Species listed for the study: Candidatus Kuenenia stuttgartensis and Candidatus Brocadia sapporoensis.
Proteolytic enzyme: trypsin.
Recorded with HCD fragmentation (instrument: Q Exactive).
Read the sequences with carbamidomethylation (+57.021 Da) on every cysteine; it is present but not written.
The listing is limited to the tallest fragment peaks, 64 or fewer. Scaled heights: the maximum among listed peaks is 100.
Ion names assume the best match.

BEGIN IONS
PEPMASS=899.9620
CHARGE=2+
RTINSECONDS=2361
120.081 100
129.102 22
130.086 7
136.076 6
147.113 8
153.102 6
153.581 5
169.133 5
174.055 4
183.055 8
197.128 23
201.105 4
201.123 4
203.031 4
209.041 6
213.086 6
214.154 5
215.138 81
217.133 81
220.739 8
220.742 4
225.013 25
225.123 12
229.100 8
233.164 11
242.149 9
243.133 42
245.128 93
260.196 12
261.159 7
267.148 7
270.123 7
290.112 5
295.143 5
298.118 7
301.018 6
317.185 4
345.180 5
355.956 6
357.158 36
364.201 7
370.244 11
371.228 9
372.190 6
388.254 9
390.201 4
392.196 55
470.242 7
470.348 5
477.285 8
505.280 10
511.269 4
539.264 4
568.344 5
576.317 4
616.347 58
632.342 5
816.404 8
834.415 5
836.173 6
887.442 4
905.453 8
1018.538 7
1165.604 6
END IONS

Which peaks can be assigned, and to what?
147.113	y1 +K
260.196	y2 +L
388.254	y3 +Q
616.347	y5 +PM
834.415	y6 +W(+31.99)
905.453	y7 +A
1018.538	y8 +I
1165.604	y9 +F
243.133	b2 +EL
390.201	b3 +F
129.102	y1-H2O
130.086	y1-NH3
370.244	y3-H2O
371.228	y3-NH3
225.123	b2-H2O
372.190	b3-H2O
215.138	a2
357.158	internal-PMQ
392.196	internal-FPF
470.242	internal-PMQL
505.280	internal-LFPF
539.264	internal-FPFF
576.317	internal-PFFIA
120.081	F immonium

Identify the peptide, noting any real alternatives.
ELFPFFIAW(+31.99)PMQLK [probable]

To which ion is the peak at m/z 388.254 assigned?
Ion: y3. m/z: 388.254. Corresponds to the last 3 residues (QLK), charge 1+.

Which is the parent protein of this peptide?
Uncharacterized protein (KSMBR1_2702, Q1Q0F8, Kuenenia stuttgartiensis), residues 131 to 144 (other genes whose proteins hold it: 1).

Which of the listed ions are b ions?
b2 and b3.

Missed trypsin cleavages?
No site was missed.